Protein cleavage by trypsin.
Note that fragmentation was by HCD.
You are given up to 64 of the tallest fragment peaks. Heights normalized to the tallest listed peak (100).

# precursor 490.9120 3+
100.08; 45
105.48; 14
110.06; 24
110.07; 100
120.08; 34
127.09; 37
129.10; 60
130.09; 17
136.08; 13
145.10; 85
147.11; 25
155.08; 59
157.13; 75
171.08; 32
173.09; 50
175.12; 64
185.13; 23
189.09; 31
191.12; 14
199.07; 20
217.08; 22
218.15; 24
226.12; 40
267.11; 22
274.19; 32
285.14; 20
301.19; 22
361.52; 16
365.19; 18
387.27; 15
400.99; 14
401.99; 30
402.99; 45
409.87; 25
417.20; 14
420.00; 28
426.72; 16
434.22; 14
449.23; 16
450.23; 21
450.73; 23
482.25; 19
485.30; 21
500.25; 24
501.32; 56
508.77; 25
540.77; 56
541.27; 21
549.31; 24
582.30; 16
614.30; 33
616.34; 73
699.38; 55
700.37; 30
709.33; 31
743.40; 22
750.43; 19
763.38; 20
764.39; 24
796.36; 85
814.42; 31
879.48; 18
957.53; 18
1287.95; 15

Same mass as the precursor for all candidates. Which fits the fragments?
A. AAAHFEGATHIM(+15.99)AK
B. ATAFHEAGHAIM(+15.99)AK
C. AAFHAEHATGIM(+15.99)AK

B. For the b and y ions, the match counts are 3 for A, 9 for B and 3 for C.

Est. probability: 0.99
Annotation:
110.07 → immonium H
145.10 → a2
129.10 → y1-18
155.08 → b2-18
540.77 → y10^2
173.09 → b2
226.12 → b3-18
120.08 → immonium F
614.30 → y11^2
814.42 → y8
508.77 → y10-64^2
147.11 → y1
218.15 → y2
549.31 → y5
743.40 → y7
301.19 → y3-64
750.43 → y8-64
879.48 → y9-64
365.19 → y3
130.09 → y1-17
582.30 → y11-64^2